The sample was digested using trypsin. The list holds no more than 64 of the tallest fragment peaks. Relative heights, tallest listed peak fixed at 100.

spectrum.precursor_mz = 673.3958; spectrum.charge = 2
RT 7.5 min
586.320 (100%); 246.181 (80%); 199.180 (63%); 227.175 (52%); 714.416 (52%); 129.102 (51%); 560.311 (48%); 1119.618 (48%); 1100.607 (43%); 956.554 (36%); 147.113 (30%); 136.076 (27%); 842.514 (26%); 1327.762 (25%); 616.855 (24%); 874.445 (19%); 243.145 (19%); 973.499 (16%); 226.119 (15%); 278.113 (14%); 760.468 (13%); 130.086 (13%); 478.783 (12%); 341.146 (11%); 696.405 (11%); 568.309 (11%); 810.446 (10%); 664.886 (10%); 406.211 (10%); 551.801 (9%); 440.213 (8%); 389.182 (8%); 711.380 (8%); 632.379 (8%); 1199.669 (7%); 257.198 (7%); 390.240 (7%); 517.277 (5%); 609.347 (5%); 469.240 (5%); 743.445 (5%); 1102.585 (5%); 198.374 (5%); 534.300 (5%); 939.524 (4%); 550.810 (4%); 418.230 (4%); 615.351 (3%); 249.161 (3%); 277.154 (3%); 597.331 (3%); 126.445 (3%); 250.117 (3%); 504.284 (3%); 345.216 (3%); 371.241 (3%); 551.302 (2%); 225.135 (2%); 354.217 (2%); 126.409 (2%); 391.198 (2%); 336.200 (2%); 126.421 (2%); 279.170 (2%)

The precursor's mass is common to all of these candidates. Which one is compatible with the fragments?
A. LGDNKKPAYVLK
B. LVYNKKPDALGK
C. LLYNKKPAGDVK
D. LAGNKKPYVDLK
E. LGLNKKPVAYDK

C: LLYNKKPAGDVK. b and y ions matched in the spectrum: 3 for A, 3 for B, 19 for C, 3 for D and 3 for E.

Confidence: 99%
Annotated peaks: y1+ (147.11), y2+ (246.18), y4+ (418.23), y6+ (586.32), y7+ (714.42), y8+ (842.51), y9+ (956.55), y9++ (478.78), y10+ (1119.62), y10++ (560.31), y11++ (616.86), b2+ (227.18), b3+ (390.24), b4+ (504.28), b5+ (632.38), b6+ (760.47), b10+ (1100.61), b10++ (550.81), b11+ (1199.67), y1-H2O+ (129.10), y1-NH3+ (130.09), y6-H2O+ (568.31), y7-H2O+ (696.41), y9-NH3+ (939.52), y10-NH3+ (1102.59), y10-H2O++ (551.30), y10-NH3++ (551.80), b5-NH3+ (615.35), b6-NH3+ (743.45), a2+ (199.18), precursor-NH3++ (664.89), internal PAG (226.12), internal NK (243.15), internal LY-CO (249.16), internal YN-CO (250.12), internal KK (257.20), internal LY (277.15), internal YN (278.11), internal PAGD (341.15), internal NKK (371.24), internal LYN (391.20), internal YNK (406.21), internal PAGDV (440.21), immonium Y (136.08)